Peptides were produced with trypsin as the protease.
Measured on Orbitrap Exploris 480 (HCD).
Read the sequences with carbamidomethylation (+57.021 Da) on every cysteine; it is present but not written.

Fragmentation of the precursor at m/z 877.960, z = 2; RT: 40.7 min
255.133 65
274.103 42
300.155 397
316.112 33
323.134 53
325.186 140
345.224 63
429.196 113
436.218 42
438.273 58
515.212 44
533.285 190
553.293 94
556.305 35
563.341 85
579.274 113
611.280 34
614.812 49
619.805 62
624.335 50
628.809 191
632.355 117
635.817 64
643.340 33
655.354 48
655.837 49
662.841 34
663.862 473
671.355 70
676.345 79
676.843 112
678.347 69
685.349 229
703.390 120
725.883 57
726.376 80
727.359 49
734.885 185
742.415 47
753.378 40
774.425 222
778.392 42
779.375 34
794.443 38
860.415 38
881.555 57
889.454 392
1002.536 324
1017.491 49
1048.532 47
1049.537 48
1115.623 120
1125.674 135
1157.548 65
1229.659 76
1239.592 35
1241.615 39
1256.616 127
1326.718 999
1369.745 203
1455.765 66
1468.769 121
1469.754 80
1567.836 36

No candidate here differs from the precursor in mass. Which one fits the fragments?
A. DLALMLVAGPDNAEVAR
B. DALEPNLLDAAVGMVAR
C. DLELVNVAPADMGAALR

Choose B, DALEPNLLDAAVGMVAR. Totals of matched b and y ions: 4 for A, 15 for B and 0 for C.

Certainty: confident, 99%
Fragment ions: y13 1326.718, y13++ 663.862, b3 300.155, y9 889.454, y10 1002.536, y8 774.425, y5 533.285, internal PNL 325.186, y7 703.390, y11 1115.623, y6 632.355, b4 429.196, internal PNLLD 553.293, y12 1229.659, y14 1455.765, y3 345.224, internal PNLL 438.273, internal PNLLDA 624.335, y13-NH3++ 655.354, b7 753.378
Apparently also in the isolation window: VKEAQSVNEGDVLVVLG, 2+, precursor 878.48. Ions: b5 556.305, b6 643.340, b11 1157.548, b12 1256.616, b14 1468.769, b15 1567.836